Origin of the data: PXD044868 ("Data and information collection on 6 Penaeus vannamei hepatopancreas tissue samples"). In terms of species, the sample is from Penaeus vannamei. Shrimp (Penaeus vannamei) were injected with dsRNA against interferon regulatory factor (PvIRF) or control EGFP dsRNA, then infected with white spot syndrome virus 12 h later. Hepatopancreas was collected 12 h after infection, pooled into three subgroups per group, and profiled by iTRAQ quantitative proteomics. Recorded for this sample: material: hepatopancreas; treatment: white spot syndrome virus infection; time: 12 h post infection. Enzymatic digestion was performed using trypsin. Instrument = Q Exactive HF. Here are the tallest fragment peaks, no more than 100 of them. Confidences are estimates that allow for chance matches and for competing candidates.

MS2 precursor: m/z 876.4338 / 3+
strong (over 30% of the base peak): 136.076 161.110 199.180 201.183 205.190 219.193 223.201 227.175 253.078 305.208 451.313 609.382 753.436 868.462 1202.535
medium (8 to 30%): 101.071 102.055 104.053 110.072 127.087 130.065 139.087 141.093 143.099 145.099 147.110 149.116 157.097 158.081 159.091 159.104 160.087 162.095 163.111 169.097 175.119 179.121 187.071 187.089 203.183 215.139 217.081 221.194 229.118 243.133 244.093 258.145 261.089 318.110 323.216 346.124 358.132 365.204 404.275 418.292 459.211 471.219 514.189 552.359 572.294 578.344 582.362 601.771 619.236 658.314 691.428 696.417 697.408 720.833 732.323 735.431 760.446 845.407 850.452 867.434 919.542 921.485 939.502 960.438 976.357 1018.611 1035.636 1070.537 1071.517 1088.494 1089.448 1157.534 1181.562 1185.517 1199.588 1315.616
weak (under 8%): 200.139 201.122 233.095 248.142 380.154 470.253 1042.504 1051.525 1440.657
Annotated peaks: y1 451.313 | y2 552.359 | y3 609.382 | y4 696.417 | y5 753.436 | y6 868.462 | y7 939.502 | y7^2 470.253 | y8 1070.537 | y9 1199.588 | b2 227.175 | b5 572.294 | b6 732.323 | b7 845.407 | b8 960.438 | b9 1088.494 | b10 1202.535 | b11 1315.616 | y5-H2O 735.431 | y6-H2O 850.452 | y7-H2O 921.485 | y9-H2O 1181.562 | b10-NH3 1185.517 | a2 199.180 | int. ADG 244.093 | int. MAD 318.110 | int. TDE 346.124 | int. DQN 358.132 | int. LDQN 471.219 | imm(Q) 101.071 | imm(E) 102.055 | imm(M) 104.053
Leading candidate: IITDEC[Carbamidomethyl]LDQNLLEMADGSGTK[iTRAQ8plex]
Posterior probability: 99%
Mods: carbamidomethylation on C6 and an iTRAQ 8-plex tag on K21; Calculated mass: 2626.2773 Da; Bond coverage: 17 of 20; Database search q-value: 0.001; From protein: Chitin-binding type-4 domain-containing protein (C7M84_002280, A0A3R7PPZ3); Position in protein: 95-115